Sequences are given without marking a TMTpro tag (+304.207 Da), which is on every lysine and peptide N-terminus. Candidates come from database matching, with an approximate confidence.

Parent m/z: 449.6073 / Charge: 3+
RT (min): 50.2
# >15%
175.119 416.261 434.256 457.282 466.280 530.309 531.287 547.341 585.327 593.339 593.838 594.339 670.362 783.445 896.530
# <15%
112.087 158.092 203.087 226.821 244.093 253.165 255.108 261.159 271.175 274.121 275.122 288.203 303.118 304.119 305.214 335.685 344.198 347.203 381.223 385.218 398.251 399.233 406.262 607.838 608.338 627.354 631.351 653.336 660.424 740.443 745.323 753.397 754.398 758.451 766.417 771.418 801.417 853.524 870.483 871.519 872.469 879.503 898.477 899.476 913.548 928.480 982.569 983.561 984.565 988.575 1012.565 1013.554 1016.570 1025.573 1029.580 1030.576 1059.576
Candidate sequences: {"EILRDQLR": "99%"}
Mods: only the fixed ones | Monoisotopic mass: 1345.8002 Da | Mass error: -0.1 ppm | Intensity explained: 45% | Bonds covered: 7 of 7 | Precursor neutral mass: 1345.800 Da
Matched peaks:
y1 175.119
y2 288.203
y3 416.261
y4 531.287
y5++ 344.198
y7 913.548
y7++ 457.282
b1 434.256
b2 547.341
b3 660.424
b5++ 466.280
b6++ 530.309
y1-NH3 158.092
y2-NH3 271.175
y3-H2O 398.251
y3-NH3 399.233
y5-NH3 670.362
y5-NH3++ 335.685
y6-NH3 783.445
y7-NH3 896.530
a1 406.262
internal DQ 244.093
internal LRD 385.218
Imm-R-NH3 112.087
whole tag 305.214

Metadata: Digestion of the proteins employed trypsin. Instrument of acquisition: Orbitrap Fusion Lumos.